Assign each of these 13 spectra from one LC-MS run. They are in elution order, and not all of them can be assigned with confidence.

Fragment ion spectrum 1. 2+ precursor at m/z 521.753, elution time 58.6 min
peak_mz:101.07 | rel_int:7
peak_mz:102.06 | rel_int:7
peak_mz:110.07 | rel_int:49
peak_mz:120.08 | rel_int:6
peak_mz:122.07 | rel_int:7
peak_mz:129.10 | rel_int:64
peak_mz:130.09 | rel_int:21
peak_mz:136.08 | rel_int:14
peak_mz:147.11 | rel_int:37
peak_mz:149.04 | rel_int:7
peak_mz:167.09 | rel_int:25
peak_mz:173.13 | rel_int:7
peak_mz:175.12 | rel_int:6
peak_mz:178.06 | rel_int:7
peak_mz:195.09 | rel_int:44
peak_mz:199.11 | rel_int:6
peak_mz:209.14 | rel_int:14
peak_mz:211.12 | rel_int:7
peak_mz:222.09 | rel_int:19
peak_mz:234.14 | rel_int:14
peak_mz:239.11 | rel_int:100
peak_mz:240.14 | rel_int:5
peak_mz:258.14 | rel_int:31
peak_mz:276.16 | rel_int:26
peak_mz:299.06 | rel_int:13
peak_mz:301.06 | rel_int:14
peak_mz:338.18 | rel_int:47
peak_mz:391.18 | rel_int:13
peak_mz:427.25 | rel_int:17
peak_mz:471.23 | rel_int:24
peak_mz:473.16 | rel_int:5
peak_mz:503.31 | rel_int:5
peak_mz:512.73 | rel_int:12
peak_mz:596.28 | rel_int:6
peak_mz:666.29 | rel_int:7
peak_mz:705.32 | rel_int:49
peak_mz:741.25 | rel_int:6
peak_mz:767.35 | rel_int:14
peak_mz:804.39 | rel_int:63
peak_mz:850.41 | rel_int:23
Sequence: THVWQDEK, probability 99%
Protein match: Nitric oxide synthase, inducible (NOS2, P35228)
Labelled peaks: immonium Q = 101.07, immonium E = 102.06, immonium H = 110.07, y1-H2O = 129.10, y1-NH3 = 130.09, y1 = 147.11, a2 = 211.12, b2 = 239.11, y2-H2O = 258.14, y2 = 276.16, b3 = 338.18, y3 = 391.18, y7^2 = 471.23, y5 = 705.32, b6 = 767.35, y6 = 804.39

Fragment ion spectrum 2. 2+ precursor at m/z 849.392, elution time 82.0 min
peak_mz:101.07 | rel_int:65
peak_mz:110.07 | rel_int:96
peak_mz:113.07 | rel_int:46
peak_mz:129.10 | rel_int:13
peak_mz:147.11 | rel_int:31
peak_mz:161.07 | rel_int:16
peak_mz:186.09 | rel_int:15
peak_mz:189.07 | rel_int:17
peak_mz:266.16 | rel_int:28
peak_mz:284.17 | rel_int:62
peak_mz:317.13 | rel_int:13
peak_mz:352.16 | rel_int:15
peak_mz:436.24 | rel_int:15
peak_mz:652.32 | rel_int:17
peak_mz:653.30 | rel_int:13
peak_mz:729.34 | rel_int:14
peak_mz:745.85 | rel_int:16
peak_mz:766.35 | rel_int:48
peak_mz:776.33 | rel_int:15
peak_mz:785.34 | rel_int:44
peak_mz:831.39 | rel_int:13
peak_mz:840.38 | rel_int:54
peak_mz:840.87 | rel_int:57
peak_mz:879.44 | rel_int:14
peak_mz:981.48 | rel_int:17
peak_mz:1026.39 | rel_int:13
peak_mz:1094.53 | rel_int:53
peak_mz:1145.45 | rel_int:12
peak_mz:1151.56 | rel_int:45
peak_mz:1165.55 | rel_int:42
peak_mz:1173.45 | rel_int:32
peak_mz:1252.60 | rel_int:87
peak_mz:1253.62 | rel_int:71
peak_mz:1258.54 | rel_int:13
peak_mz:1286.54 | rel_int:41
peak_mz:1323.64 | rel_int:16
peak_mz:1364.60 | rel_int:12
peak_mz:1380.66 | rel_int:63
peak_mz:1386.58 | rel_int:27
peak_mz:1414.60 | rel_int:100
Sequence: GMQGASANTLNSETSTK at M+1, probability 90%
Protein match: Caspase-10 (CASP10, Q92851)
Labelled peaks: immonium Q = 101.07, y1-H2O = 129.10, y1 = 147.11, a2 = 161.07, b2 = 189.07, b3 = 317.13, y4 = 436.24, y6 = 652.32, y15-H2O^2 = 745.85, y7 = 766.35, precursor-NH3^2 = 840.38, y8 = 879.44, y10 = 1094.53, y11 = 1165.55, y12 = 1252.60, y13 = 1323.64, y14 = 1380.66

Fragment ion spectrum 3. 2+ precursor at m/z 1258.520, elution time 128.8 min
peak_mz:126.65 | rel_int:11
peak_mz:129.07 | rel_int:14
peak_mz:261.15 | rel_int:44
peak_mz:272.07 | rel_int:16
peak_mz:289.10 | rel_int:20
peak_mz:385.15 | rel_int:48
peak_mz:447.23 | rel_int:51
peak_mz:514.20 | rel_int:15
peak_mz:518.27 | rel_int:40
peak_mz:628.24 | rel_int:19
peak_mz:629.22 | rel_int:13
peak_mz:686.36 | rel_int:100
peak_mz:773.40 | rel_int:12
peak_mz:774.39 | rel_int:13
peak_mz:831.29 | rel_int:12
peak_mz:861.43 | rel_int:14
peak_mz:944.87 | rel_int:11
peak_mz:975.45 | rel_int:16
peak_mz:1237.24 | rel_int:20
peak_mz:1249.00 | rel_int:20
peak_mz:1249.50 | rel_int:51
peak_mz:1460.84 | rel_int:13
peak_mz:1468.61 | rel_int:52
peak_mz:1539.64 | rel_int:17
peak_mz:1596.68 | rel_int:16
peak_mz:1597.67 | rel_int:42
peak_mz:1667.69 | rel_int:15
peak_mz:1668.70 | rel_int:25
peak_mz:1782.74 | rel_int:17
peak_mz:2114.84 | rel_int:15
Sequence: QC[Carbamidomethyl]LEDSDAGASNEYDSSPAAWNK at M+1, probability 90%
Protein match: ATP-dependent DNA helicase Q1 (RECQL, P46063)
Labelled peaks: int AG = 129.07, y2 = 261.15, b2-NH3 = 272.07, b2 = 289.10, b3-NH3 = 385.15, y3 = 447.23, b4-NH3 = 514.20, y4 = 518.27, b5-H2O = 628.24, b5-NH3 = 629.22, y6 = 686.36, y7 = 773.40, b7-NH3 = 831.29, y9 = 975.45, precursor-H2O^2 = 1249.00, precursor-NH3^2 = 1249.50, y13 = 1468.61, y14 = 1539.64, y15 = 1596.68, y17 = 1782.74

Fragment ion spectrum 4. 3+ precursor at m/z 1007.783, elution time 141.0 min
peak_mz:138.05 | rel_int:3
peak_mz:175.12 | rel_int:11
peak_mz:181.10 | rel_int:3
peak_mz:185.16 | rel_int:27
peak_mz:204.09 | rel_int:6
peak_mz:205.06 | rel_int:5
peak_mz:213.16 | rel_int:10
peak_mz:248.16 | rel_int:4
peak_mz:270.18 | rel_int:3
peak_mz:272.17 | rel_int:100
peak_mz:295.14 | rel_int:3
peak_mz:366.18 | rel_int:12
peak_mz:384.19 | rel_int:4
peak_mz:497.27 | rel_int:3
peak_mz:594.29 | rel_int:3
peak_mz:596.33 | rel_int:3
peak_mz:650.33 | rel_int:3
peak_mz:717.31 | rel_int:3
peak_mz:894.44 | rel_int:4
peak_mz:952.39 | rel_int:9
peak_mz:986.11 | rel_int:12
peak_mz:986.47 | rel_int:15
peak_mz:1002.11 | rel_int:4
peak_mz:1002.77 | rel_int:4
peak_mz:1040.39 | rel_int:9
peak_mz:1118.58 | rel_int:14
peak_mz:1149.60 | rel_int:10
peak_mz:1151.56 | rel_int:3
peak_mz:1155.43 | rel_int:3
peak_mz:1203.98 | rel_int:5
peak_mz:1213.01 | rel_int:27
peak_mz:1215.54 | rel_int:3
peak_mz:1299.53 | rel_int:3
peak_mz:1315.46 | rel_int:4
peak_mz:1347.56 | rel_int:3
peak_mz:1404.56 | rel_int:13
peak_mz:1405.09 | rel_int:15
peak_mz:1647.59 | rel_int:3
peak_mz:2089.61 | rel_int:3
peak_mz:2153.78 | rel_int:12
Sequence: LVGGPTAPGSGHTIQGQFC[Carbamidomethyl]DYC[Carbamidomethyl]NSEDPR at M+1, probability 90%
Protein match: Laminin subunit alpha-3 (LAMA3, Q16787)
Labelled peaks: y1 = 175.12, a2 = 185.16, b2 = 213.16, b3 = 270.18, y2 = 272.17, b7 = 596.33, y6 = 717.31, y8 = 1040.39, y9 = 1155.43, y21-H2O^2 = 1203.98, y21^2 = 1213.01, y10 = 1315.46, y24^2 = 1347.56, y26^2 = 1404.56, y13 = 1647.59

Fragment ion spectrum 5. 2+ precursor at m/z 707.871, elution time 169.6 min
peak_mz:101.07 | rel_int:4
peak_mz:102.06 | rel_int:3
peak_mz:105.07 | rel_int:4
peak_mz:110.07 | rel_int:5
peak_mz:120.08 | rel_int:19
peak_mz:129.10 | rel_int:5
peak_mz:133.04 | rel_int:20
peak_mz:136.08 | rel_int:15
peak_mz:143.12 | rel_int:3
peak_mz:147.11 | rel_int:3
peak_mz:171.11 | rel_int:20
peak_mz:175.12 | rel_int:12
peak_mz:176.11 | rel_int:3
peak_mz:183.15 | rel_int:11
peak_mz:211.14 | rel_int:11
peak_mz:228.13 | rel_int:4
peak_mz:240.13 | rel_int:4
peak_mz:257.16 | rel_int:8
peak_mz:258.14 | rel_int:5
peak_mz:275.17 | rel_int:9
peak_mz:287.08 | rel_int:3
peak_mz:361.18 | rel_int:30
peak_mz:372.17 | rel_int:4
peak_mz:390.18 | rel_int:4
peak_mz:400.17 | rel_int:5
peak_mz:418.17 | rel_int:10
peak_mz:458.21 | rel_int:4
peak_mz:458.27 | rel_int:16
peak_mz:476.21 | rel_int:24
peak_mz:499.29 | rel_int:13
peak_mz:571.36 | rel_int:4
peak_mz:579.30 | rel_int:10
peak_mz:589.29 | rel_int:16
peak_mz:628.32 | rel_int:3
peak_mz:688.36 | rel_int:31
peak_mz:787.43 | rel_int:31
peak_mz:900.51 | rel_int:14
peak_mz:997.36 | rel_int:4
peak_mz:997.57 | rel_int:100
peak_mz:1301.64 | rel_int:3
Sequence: LGSC[Carbamidomethyl]PIVVLN[Deamidated]GER, probability 99%
Protein match: Cytochrome P450 1B1 (CYP1B1, Q16678)
Labelled peaks: immonium E = 102.06, immonium C(cam) = 133.04, a2 = 143.12, b2 = 171.11, y1 = 175.12, int PI-CO = 183.15, int PI = 211.14, b3-H2O = 240.13, b3 = 258.14, y3 = 361.18, a4 = 390.18, b4-H2O = 400.17, b4 = 418.17, y4 = 476.21, y9^2 = 499.29, y10^2 = 579.30, y5 = 589.29, y6 = 688.36, y7 = 787.43, y8 = 900.51, y9 = 997.57, y12 = 1301.64

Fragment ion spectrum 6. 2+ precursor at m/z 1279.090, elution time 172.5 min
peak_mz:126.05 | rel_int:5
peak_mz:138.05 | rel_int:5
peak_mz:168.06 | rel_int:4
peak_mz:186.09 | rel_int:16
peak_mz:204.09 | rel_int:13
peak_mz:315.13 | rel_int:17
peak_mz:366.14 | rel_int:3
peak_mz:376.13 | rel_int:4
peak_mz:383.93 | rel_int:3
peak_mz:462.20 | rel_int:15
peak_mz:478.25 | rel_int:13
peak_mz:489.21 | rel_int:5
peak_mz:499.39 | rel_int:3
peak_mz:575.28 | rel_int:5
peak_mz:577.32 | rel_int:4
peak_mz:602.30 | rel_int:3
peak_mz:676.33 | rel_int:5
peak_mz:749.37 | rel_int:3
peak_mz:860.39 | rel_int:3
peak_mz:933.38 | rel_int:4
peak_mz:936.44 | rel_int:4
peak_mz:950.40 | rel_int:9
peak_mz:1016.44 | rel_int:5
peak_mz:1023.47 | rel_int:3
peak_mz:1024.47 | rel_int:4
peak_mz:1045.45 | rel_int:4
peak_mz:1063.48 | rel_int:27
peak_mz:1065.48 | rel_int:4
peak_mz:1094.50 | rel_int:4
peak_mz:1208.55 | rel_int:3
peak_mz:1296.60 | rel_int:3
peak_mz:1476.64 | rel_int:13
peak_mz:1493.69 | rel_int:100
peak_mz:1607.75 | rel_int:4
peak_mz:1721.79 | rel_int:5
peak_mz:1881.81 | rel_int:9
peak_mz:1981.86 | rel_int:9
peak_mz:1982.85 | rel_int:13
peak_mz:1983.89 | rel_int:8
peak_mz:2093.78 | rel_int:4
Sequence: NAEFLTC[Carbamidomethyl]NIPTSNASNNMVTTEK at M+1, probability 85%; or something else, probability 15%
Protein match: Double-stranded RNA-specific adenosine deaminase (ADAR, P55265)
Labelled peaks: b2 = 186.09, b3 = 315.13, int TC[Carbamidomethyl]N = 376.13, b4 = 462.20, y4 = 478.25, int LTC[Carbamidomethyl]N = 489.21, b5 = 575.28, y5 = 577.32, b6 = 676.33, b8-NH3 = 933.38, y8 = 936.44, b8 = 950.40, y9 = 1023.47, y9 13C = 1024.47, b9 = 1063.48, y10 = 1094.50, y11 = 1208.55, y14-NH3 = 1476.64, y14 = 1493.69, y18 = 1981.86, y18 13C = 1982.85

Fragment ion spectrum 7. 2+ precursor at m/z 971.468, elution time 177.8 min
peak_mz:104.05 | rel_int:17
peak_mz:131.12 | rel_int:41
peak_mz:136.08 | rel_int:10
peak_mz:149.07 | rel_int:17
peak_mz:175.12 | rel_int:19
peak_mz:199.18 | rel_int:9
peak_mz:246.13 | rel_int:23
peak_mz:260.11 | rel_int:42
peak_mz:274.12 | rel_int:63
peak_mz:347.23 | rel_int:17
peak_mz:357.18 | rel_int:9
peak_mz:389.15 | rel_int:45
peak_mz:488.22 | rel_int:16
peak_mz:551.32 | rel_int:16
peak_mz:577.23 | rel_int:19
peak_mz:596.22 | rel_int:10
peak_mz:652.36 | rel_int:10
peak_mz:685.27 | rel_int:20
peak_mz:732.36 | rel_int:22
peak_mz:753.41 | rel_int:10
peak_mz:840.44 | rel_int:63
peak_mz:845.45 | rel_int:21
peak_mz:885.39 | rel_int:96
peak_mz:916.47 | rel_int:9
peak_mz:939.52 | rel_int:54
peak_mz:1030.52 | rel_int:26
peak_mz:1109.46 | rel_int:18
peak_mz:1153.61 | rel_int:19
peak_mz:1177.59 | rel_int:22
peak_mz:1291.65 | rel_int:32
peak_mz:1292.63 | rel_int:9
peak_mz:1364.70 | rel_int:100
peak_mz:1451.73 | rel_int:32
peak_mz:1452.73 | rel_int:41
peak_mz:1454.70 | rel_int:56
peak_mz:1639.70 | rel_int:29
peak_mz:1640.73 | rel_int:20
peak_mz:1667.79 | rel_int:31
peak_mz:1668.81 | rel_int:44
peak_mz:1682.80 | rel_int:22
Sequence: LC[Carbamidomethyl]SESPDNVVSTTGFSIK at M+1, probability 90%
Protein match: ADP-ribosylation factor-like protein 15 (ARL15, Q9NXU5)
Labelled peaks: a2 = 246.13, b2 = 274.12, y3 = 347.23, y5 = 551.32, b5 = 577.23, y6 = 652.36, y7 = 753.41, y8 = 840.44, y9 = 939.52, y13 = 1364.70, y14 = 1451.73, y14 13C = 1452.73

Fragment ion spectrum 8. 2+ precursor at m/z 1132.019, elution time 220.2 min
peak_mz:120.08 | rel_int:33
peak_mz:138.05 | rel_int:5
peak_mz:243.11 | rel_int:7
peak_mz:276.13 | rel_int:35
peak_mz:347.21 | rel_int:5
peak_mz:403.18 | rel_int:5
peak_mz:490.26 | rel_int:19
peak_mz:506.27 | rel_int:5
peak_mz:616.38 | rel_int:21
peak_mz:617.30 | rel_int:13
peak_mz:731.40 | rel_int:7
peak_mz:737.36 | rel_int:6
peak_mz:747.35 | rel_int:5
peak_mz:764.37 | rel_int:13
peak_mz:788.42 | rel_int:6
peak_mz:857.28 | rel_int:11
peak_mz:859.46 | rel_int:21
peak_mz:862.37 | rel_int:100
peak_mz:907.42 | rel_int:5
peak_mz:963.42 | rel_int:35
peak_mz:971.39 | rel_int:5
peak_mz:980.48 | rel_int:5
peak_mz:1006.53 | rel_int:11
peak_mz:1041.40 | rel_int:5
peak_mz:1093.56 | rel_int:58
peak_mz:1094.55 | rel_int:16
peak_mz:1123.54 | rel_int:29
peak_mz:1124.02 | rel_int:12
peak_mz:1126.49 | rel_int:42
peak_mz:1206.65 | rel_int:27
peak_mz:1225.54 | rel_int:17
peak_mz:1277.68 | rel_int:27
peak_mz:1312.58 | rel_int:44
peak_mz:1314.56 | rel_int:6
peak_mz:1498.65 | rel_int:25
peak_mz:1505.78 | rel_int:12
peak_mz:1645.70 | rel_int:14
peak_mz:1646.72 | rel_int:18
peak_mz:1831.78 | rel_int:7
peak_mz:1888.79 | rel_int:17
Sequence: AGFVGGQFWSVYTPC[Carbamidomethyl]DTQNK at M+1, probability 90%
Protein match: Dipeptidase 1 (DPEP1, P16444)
Labelled peaks: immonium F = 120.08, int QN = 243.11, b3 = 276.13, y4 = 490.26, b7 = 617.30, b8-NH3 = 747.35, b8 = 764.37, y7 = 862.37, y8 = 963.42, y9 = 1126.49, y10 = 1225.54, y11 = 1312.58, y12 = 1498.65, y13 = 1645.70, y13 13C = 1646.72

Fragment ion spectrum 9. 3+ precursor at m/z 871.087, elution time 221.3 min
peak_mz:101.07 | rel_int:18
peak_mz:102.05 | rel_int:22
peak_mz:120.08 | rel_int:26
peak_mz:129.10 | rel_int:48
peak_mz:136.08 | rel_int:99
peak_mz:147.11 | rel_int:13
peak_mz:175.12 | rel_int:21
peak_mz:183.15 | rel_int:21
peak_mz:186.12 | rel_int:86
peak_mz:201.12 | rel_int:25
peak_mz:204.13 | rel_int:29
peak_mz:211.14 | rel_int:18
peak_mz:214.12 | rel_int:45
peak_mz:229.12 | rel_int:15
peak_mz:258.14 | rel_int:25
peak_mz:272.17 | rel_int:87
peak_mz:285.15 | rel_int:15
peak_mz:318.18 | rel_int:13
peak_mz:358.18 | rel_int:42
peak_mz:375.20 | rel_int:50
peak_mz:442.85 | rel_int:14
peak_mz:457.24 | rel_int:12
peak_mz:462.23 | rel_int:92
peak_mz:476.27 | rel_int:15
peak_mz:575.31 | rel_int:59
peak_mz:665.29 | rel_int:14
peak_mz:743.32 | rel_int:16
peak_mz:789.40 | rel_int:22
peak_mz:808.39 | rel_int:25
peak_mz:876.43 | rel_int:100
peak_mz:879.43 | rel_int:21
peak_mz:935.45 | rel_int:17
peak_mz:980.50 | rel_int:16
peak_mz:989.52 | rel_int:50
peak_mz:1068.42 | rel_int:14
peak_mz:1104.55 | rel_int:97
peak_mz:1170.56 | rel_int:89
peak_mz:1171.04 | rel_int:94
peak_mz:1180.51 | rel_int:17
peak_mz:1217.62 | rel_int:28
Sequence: NVYNSSIGVQ[Deamidated]SDEIDLSDVLSGNGK, probability 35%; or NVYN[Deamidated]SSIGVQSDEIDLSDVLSGNGK, probability 35%; or NVYNSSIGVQSDEIDLSDVLSGNGK at M+1, probability 25%
Protein match: Dual E2 ubiquitin-conjugating enzyme/E3 ubiquitin-protein ligase BIRC6 (BIRC6, Q9NR09)
Labelled peaks (first sequence): immonium E = 102.05, y1-H2O = 129.10, immonium Y = 136.08, y1 = 147.11, a2 = 186.12, int SI = 201.12, y2 = 204.13, b2 = 214.12, int VQ[Deamidated] = 229.12, int SIG = 258.14, y3 = 318.18, y4-NH3 = 358.18, y4 = 375.20, y5 = 462.23, y6 = 575.31, b6 = 665.29, y8 = 789.40, y9 = 876.43, y10 = 989.52, y11 = 1104.55, y12 = 1217.62

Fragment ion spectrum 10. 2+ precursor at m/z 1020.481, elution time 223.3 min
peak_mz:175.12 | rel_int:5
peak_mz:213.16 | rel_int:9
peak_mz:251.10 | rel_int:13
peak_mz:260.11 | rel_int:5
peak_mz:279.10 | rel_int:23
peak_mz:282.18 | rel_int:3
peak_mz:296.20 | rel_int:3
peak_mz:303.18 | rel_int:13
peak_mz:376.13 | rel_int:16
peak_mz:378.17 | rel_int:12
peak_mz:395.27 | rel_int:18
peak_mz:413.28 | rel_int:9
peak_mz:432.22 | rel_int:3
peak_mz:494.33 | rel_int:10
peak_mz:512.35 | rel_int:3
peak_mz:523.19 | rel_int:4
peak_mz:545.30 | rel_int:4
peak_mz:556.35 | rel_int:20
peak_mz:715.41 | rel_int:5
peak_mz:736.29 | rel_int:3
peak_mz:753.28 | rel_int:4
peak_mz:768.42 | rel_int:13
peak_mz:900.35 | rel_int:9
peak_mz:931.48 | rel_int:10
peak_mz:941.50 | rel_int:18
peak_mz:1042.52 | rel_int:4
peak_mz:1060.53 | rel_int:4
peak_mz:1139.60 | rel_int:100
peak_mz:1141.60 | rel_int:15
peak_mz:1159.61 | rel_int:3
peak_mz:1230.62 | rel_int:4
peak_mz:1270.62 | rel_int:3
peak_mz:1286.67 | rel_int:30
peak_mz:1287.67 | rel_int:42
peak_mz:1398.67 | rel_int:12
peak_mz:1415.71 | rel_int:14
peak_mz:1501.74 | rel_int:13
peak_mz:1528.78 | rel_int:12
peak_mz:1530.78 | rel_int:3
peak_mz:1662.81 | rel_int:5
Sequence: DYVC[Carbamidomethyl]SQFPTPEAVLEGAR at M+1, probability 90%
Protein match: Transcription elongation factor SPT6 (SUPT6H, Q7KZ85)
Labelled peaks: y1 = 175.12, int VL = 213.16, a2 = 251.10, int VC[Carbamidomethyl] = 260.11, b2 = 279.10, y3 = 303.18, int C[Carbamidomethyl]SQ = 376.13, b3 = 378.17, y4 = 432.22, y5 = 545.30, y7 = 715.41, b6 = 753.28, b7 = 900.35, y9 = 941.50, y11 = 1139.60, y12 = 1286.67, y12 13C = 1287.67, y14 = 1501.74

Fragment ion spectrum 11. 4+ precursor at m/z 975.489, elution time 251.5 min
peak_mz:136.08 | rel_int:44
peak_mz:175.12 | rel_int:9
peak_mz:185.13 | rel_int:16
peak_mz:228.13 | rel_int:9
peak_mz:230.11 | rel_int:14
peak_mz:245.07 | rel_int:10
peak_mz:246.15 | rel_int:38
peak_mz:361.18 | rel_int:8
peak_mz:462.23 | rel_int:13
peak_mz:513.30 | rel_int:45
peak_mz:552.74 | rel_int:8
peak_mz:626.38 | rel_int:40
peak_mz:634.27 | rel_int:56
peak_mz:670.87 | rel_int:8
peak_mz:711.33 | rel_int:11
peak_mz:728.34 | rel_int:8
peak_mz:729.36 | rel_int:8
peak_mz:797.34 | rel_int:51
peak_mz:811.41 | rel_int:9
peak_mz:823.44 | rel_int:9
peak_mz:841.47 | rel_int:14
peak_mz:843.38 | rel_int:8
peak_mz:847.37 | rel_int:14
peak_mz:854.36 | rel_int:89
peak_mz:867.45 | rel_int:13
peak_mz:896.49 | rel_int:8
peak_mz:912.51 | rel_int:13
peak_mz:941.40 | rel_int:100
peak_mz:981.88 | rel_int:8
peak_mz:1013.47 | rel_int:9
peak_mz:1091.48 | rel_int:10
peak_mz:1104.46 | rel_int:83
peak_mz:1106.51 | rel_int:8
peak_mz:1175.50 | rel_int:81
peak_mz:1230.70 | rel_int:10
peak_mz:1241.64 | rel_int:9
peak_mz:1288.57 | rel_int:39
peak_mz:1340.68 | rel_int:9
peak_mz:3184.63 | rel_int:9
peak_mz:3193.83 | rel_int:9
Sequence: ALTQVLSQANTGGVQSTLLLNN[Deamidated]EGSLLAYSGYGDTDAR, probability 35%; or ALTQVLSQANTGGVQSTLLLN[Deamidated]NEGSLLAYSGYGDTDAR, probability 35%; or ALTQVLSQANTGGVQ[Deamidated]STLLLNNEGSLLAYSGYGDTDAR, probability 15%; or something else, probability 15%
Protein match: Ragulator complex protein LAMTOR2 (LAMTOR2, Q9Y2Q5)
Labelled peaks (first sequence): immonium Y = 136.08, y1 = 175.12, b2 = 185.13, int QV = 228.13, int TQ = 230.11, int N[Deamidated]E = 245.07, y2 = 246.15, y3 = 361.18, y4 = 462.23, b5 = 513.30, y10^2 = 552.74, b6 = 626.38, y6 = 634.27, y7 = 797.34, b8 = 841.47, y8 = 854.36, b9 = 912.51, y9 = 941.40, y10 = 1104.46, y11 = 1175.50, b13 = 1241.64, y12 = 1288.57

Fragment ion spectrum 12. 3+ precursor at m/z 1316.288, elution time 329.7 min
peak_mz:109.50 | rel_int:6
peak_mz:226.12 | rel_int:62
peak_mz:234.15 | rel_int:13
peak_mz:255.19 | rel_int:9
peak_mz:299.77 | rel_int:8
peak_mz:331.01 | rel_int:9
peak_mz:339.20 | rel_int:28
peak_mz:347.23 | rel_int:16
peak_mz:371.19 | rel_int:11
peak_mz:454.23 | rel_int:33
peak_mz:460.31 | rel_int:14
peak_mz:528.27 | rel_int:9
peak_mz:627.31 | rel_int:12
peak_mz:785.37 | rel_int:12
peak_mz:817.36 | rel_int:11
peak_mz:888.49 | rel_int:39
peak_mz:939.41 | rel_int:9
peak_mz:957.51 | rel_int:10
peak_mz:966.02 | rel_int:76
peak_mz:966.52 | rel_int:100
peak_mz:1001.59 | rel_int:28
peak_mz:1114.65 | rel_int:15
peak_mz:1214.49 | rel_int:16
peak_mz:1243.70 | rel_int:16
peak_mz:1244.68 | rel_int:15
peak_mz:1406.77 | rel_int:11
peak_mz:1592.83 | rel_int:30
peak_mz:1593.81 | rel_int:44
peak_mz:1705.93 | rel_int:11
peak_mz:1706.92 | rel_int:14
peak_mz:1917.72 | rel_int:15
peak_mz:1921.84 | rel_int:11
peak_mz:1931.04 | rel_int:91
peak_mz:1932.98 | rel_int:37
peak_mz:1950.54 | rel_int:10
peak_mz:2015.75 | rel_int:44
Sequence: LEQQQSAGGDAEGGGDDGDEVPQIDAYELLEAVEILSK at M+1, probability 90%
Protein match: Cytoskeleton-associated protein 5 (CKAP5, Q14008)
Labelled peaks: int PQ = 226.12, y2 = 234.15, int PQI = 339.20, y3 = 347.23, b3 = 371.19, int EVPQ = 454.23, y4 = 460.31, b5 = 627.31, b7 = 785.37, y8 = 888.49, y17-NH3^2 = 957.51, y17^2 = 966.02, y17^2 13C = 966.52, y9 = 1001.59, y10 = 1114.65, y11 = 1243.70, y12 = 1406.77, y14 = 1592.83, y15 = 1705.93, y15 13C = 1706.92, y17 = 1931.04

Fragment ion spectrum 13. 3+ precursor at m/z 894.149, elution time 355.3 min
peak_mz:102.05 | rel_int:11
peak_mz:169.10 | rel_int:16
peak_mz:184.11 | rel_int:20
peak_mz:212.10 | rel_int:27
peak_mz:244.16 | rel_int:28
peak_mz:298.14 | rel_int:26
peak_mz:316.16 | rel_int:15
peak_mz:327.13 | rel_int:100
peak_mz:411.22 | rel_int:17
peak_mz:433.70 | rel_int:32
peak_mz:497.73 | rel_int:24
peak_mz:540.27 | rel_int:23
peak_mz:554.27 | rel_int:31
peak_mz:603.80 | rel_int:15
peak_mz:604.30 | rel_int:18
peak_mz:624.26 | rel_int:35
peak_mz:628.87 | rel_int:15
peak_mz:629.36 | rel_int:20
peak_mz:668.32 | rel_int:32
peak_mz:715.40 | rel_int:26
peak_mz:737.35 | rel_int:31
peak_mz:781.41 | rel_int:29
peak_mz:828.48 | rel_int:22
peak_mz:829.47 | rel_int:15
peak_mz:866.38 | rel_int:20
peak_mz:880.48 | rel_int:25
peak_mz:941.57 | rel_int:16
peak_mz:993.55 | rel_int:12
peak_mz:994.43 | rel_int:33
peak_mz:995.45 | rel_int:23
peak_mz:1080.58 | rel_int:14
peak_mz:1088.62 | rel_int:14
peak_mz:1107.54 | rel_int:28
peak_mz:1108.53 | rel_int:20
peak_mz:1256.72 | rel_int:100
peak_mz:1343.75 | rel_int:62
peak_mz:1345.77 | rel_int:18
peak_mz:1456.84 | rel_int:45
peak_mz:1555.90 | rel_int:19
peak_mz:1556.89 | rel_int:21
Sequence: [Carbamyl]-NADPAELEQIVLSPAFILAAESLPK at M+1, probability 90%
Protein match: Collagen alpha-3(VI) chain (COL6A3, P12111)
Labelled peaks: immonium E = 102.05, y2 = 244.16, int PAE = 298.14, int PAF = 316.16, int PAEL = 411.22, int PAELE = 540.27, y12^2 = 628.87, int PAELEQ = 668.32, y7 = 715.40, y8 = 828.48, y9 = 941.57, y10 = 1088.62, y12 = 1256.72, y13 = 1343.75, y14 = 1456.84, y15 = 1555.90

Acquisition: The sample was sourced from Homo sapiens. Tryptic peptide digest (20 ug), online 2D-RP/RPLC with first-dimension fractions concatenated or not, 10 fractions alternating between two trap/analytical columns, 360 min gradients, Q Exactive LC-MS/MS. Experimental condition: fraction: 06. Proteins were digested with trypsin. Fragmentation = HCD.